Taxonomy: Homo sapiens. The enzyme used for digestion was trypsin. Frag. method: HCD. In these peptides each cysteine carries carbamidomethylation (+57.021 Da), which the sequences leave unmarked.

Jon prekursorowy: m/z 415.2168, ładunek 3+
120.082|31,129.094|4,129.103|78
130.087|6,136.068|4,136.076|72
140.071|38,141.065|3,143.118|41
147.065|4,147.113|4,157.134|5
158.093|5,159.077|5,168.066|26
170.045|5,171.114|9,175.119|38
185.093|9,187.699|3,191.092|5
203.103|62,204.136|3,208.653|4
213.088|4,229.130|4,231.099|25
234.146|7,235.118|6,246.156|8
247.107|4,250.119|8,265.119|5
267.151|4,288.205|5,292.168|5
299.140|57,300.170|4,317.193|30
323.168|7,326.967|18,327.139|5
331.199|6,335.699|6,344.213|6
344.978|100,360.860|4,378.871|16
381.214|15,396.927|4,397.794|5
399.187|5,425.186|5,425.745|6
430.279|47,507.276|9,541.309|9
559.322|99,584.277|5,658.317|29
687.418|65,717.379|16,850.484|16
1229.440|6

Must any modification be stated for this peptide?
Nope.

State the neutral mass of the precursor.
M = (m/z − 1.00728) × 3 = 1242.629 Da.

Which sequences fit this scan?
TEYYKELAAR
ID confidence: 99%

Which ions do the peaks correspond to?
136.08 imm Y | 158.09 y1-NH3 | 175.12 y1 | 203.10 a2 | 213.09 b2-H2O | 229.13 y2-NH3 | 231.10 b2 | 246.16 y2 | 292.17 internal YK | 300.17 y3-NH3 | 317.19 y3 | 335.70 y6-NH3^2 | 344.21 y6^2 | 425.75 y7^2 | 430.28 y4 | 507.28 y8^2 | 541.31 y5-H2O | 559.32 y5 | 584.28 internal EYYK | 687.42 y6 | 850.48 y7

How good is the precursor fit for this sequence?
The theoretical m/z is 415.2154, which gives an error of +3.3 ppm.

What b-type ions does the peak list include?
b2.

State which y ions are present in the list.
y1, y2, y3, y4, y5, y6, y7 and y8.

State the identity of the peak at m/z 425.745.
m/z 425.745, ion y7^2, the last 7 residues (YKELAAR), charge 2+.